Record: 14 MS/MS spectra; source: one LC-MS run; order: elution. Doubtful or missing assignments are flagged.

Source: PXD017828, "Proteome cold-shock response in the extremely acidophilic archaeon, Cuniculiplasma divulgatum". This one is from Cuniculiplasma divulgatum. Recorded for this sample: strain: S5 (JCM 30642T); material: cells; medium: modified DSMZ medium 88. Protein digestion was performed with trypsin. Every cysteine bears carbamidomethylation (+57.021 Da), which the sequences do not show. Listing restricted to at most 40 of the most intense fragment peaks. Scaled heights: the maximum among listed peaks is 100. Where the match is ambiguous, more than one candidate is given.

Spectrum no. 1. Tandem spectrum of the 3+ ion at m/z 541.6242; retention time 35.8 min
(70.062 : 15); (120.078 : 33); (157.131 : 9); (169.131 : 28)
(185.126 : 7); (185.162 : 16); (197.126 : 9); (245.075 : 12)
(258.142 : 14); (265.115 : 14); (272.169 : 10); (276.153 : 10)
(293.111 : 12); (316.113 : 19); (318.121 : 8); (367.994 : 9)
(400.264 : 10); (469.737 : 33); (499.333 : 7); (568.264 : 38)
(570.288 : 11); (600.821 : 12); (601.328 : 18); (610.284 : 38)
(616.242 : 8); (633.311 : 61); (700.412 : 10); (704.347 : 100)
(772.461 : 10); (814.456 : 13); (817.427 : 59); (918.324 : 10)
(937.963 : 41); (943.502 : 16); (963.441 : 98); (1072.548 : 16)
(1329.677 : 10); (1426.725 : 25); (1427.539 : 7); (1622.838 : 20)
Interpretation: PVPEKEENSNVKPR - confident, 99%
What each peak is: 169.131 (a2), 197.126 (b2), 272.169 (y2), 400.264 (y3), 499.333 (y4), 600.821 (y10²⁺), 700.412 (y6), 814.456 (y7), 943.502 (y8), 1072.548 (y9), 1329.677 (y11), 1426.725 (y12)

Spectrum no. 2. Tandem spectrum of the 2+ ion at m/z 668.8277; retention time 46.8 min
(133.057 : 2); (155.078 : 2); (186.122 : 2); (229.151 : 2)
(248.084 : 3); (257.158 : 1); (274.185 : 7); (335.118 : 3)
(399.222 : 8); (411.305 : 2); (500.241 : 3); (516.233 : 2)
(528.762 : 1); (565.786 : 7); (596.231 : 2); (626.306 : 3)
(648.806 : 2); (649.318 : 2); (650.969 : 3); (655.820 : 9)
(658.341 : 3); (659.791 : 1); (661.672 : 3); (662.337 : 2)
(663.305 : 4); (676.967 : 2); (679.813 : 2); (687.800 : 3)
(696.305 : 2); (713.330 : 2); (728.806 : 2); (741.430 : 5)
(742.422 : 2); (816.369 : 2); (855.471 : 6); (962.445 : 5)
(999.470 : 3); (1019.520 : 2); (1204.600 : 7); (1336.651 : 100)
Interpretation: KNINTGINFSDN - likely, 80%
What each peak is: 248.084 (y2), 335.118 (y3), 596.231 (y5), 741.430 (b7), 855.471 (b8), 1204.600 (b11), 1336.651 (p)

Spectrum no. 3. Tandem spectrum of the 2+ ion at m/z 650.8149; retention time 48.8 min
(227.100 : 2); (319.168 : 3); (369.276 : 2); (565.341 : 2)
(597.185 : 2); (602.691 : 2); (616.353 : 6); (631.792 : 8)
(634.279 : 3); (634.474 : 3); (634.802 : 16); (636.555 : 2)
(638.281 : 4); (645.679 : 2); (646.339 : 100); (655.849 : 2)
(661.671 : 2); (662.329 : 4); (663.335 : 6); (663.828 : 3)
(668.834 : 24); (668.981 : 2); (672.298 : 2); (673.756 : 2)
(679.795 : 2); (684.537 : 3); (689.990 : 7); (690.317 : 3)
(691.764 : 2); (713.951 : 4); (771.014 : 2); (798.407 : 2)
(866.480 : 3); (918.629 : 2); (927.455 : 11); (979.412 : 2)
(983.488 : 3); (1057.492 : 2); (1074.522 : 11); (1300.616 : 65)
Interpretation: PEFETLDQHGK - possible, 50%
What each peak is: 227.100 (b2), 798.407 (y7), 927.455 (y8), 1057.492 (y9-NH3), 1074.522 (y9), 1300.616 (p)

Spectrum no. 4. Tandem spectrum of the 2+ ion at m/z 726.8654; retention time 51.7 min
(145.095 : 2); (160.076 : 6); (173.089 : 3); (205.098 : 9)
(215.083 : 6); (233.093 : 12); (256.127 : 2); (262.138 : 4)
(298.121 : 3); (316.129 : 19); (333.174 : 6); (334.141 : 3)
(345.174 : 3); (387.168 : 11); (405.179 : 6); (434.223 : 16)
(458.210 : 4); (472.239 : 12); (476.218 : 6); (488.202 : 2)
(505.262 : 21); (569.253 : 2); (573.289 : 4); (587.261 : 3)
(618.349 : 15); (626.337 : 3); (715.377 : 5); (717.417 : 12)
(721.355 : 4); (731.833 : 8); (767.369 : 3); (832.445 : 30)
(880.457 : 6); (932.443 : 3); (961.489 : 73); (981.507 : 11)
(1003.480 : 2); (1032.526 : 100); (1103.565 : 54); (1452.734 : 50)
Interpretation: TAHNITEITPDLQ - possible, 55%
What each peak is: 145.095 (a2), 173.089 (b2), 472.239 (y4), 573.289 (y5), 767.369 (b7), 880.457 (b8), 981.507 (b9), 1452.734 (p)

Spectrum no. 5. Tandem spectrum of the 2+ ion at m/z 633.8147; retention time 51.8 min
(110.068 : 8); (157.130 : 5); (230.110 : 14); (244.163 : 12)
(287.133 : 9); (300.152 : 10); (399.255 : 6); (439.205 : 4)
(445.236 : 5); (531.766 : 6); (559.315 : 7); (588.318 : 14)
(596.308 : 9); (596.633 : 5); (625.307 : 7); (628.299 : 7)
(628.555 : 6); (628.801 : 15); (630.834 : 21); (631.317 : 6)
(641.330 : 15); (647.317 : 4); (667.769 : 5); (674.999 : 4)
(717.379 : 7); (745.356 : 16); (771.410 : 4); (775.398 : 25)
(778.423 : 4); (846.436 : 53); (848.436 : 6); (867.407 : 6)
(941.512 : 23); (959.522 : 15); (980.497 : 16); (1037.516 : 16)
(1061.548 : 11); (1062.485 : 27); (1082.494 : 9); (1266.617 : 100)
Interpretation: ALMEIHGDIGPN - possible, 60%
What each peak is: 230.110 (y2), 287.133 (y3), 625.307 (p-NH3²⁺), 867.407 (b8), 980.497 (b9), 1037.516 (b10), 1082.494 (y10), 1266.617 (p)

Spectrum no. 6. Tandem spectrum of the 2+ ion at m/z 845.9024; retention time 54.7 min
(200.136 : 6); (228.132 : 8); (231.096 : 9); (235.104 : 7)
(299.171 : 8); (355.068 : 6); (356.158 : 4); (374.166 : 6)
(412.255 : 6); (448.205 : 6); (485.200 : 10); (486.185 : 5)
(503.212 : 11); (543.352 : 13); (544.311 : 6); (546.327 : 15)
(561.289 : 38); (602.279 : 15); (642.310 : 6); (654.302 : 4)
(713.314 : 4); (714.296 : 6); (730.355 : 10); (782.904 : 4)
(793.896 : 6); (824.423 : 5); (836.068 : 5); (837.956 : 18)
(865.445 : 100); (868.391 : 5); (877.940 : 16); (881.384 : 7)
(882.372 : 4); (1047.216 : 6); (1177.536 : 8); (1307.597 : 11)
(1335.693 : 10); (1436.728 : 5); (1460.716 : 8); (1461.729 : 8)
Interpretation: VVYAWVSEDPGKEPD - unlikely, 25%
What each peak is: 231.096 (y2), 642.310 (y6), 1460.716 (b13), 1461.729 (b13 13C)

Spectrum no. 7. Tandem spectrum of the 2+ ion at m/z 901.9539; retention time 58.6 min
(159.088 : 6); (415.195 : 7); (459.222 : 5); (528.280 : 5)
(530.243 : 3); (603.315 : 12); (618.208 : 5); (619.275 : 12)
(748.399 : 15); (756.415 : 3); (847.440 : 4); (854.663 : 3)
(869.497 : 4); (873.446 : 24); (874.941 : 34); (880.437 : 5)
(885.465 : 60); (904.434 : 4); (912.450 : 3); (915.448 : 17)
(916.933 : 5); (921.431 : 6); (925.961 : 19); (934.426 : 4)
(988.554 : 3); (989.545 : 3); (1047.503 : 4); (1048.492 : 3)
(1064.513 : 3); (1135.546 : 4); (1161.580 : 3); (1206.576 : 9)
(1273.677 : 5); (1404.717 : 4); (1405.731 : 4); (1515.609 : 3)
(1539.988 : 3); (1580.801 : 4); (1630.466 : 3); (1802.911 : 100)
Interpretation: unassigned

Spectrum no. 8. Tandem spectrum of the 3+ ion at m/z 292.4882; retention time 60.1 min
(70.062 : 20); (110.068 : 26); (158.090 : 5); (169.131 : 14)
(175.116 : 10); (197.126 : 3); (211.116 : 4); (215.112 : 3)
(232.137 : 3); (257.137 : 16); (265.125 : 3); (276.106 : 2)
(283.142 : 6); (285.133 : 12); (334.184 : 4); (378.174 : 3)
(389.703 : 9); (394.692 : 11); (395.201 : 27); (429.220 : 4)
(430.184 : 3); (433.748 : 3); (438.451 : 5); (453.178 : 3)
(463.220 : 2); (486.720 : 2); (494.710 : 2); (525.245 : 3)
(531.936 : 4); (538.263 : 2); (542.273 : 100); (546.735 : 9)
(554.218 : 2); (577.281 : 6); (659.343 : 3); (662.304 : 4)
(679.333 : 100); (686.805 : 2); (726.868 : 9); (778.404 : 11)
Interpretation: PVHFYGR - confident, 99%
What each peak is: 110.068 (immonium H), 158.090 (y1-NH3), 169.131 (a2), 175.116 (y1), 197.126 (b2), 215.112 (y2-NH3), 232.137 (y2), 257.137 (internal HF-CO), 285.133 (internal HF), 334.184 (b3), 378.174 (y3-NH3), 389.703 (y6²⁺), 395.201 (y3), 525.245 (y4-NH3), 542.273 (y4), 662.304 (y5-NH3), 679.333 (y5), 778.404 (y6)

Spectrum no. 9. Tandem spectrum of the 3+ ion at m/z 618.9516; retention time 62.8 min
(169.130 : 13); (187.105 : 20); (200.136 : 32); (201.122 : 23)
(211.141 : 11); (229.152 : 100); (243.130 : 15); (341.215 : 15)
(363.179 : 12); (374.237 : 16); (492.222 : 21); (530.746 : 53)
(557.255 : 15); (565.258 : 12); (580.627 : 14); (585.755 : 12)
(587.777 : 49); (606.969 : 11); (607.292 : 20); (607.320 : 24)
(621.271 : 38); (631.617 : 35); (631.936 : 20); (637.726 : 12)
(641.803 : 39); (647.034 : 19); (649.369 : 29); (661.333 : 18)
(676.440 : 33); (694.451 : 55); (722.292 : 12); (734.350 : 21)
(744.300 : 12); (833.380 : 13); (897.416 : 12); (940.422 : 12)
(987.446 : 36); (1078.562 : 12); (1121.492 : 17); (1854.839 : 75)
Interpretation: SQEHFDITYLEEMGR - probable, 90%
What each peak is: 363.179 (y3), 492.222 (y4), 621.271 (y5), 734.350 (y6), 744.300 (b6), 897.416 (y7), 940.422 (b8-H2O), 1121.492 (b9), 1854.839 (p)

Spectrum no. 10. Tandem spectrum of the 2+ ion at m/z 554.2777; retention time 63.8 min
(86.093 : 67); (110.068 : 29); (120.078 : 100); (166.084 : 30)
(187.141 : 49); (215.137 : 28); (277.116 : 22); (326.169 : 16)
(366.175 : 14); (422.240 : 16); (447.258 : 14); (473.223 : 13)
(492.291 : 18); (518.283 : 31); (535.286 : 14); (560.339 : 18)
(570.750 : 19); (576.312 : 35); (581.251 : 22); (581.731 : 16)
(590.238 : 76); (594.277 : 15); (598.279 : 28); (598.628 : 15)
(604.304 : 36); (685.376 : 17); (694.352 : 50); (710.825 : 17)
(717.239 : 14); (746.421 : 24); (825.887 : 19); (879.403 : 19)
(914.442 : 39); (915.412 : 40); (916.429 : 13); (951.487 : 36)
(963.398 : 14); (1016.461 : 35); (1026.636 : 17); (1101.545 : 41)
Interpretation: LTEEVLQEF - likely, 65%
What each peak is: 86.093 (immonium L/I), 120.078 (immonium F), 166.084 (y1), 187.141 (a2), 215.137 (b2), 277.116 (y2-H2O), 326.169 (b3-H2O), 473.223 (b4), 685.376 (b6)

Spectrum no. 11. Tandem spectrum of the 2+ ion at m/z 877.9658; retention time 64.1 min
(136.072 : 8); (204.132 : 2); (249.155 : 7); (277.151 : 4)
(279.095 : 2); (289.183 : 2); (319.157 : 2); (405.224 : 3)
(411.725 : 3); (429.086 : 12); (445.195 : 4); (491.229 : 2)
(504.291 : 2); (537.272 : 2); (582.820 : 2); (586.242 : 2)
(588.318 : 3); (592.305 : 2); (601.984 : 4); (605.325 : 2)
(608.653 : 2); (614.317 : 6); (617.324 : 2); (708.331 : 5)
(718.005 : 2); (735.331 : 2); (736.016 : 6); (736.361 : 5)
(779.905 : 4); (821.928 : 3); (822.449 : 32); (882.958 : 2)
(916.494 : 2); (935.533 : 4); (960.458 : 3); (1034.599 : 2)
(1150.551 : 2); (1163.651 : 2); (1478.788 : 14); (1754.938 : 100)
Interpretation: LYDSLEVLPGLHVN(deam)GK - unlikely, 25%
What each peak is: 204.132 (y2), 249.155 (a2), 277.151 (b2), 319.157 (y3), 405.224 (internal PGLH), 411.725 (y8²⁺), 445.195 (internal DSLE), 504.291 (internal PGLHV), 592.305 (b5), 822.449 (y8), 935.533 (y9), 1034.599 (y10), 1163.651 (y11), 1478.788 (y14), 1754.938 (p)

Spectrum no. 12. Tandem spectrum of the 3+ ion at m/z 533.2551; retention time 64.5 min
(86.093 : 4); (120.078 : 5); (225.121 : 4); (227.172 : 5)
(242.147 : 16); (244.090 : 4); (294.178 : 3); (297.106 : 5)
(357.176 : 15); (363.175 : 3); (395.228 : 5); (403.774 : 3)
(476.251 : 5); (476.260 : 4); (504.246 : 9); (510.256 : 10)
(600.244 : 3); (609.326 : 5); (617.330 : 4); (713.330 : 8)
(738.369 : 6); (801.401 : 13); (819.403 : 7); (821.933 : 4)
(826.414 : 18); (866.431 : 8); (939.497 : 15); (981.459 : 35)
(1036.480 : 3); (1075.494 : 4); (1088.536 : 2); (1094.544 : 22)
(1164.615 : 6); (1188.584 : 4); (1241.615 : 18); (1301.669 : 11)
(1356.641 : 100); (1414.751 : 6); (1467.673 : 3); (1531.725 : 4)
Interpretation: no reliable match

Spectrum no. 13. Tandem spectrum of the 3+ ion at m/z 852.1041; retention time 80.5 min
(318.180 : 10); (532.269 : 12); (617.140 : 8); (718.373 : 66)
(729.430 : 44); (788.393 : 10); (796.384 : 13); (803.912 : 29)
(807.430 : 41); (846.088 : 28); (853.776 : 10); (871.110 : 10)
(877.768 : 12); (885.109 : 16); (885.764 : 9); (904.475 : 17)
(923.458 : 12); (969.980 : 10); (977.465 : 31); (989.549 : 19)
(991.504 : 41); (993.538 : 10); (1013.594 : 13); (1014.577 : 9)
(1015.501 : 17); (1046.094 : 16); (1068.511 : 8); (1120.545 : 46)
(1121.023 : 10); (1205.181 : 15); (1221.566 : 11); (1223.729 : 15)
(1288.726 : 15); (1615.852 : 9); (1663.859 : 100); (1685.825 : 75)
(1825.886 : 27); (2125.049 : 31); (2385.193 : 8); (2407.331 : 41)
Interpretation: AVFLGQLPGDISTLESSVSVDEIR with a sodium ion in place of a proton (+21.982 Da); the site is not settled - possible, 40%
What each peak is: 318.180 (b3), 532.269 (y4), 718.373 (y6), 729.430 (b7), 846.088 (p-H2O³⁺), 904.475 (y8), 969.980 (y18²⁺), 991.504 (y9), 1120.545 (y10), 1825.886 (y17)

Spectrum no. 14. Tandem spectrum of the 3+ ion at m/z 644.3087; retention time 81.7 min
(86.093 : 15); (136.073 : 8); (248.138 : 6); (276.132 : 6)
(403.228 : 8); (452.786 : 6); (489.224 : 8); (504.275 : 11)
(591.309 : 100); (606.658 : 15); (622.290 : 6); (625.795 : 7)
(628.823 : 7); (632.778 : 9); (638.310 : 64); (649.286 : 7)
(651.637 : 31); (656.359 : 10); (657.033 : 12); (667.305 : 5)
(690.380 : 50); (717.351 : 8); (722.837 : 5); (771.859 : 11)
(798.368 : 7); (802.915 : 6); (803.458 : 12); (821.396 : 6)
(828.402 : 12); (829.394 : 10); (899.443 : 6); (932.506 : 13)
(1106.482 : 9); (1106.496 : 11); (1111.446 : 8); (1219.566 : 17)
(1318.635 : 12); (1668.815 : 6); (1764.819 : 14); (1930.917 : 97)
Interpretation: QFIVDNMEEIVSTLDR, carrying a sodium ion in place of a proton (+21.982 Da) at an undetermined site - probable, 90%
What each peak is: 248.138 (a2), 276.132 (b2), 403.228 (y3), 504.275 (y4), 591.309 (y5), 638.310 (p-H2O³⁺), 690.380 (y6), 717.351 (b6), 771.859 (y13²⁺), 803.458 (y7), 828.402 (y14²⁺), 1111.446 (b9-NH3), 1930.917 (p)